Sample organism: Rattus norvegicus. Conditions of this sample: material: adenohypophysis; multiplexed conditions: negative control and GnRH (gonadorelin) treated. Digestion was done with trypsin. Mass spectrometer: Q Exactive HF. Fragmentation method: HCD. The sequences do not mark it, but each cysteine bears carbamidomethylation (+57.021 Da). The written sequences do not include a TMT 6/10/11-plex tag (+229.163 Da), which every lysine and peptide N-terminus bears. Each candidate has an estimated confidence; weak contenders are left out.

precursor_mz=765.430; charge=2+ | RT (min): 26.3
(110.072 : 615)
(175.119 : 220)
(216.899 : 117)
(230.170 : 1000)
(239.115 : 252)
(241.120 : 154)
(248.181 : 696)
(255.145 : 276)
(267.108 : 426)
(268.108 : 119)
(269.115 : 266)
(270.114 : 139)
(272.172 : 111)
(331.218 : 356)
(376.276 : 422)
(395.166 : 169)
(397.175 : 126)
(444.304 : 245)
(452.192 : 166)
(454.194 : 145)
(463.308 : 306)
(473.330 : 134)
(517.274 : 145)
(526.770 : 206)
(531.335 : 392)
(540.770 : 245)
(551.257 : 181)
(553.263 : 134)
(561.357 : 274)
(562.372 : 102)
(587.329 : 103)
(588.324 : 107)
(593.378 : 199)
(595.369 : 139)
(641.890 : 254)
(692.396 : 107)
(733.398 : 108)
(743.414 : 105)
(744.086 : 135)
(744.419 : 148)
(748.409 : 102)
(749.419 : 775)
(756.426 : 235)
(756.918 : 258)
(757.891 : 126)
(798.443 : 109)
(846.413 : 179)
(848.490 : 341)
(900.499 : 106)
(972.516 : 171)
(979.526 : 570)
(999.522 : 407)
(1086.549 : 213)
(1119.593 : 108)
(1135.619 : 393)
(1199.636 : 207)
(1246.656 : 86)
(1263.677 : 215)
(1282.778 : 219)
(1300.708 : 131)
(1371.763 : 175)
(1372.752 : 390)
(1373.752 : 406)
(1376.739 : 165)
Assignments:
175.119 → y_1
272.172 → y_2
517.274 → y_5
999.522 → y_10
1086.549 → y_11
1199.636 → y_12
331.218 → b_1
444.304 → b_2
531.335 → b_3
900.499 → b_7
255.145 → y_2-17
756.426 → precursor-18^2
756.918 → precursor-17^2
230.170 → tag ion
Sequence: TLSPTGNISSAPR (0.99)
PTMs: only the fixed ones; Molecular formula: C62[13C]4H113N18[15N]O22; Calculated mass: 1528.8412 Da; Share of listed intensity explained: 27%; Bond coverage: 7 of 12; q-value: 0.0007; Species: Rattus norvegicus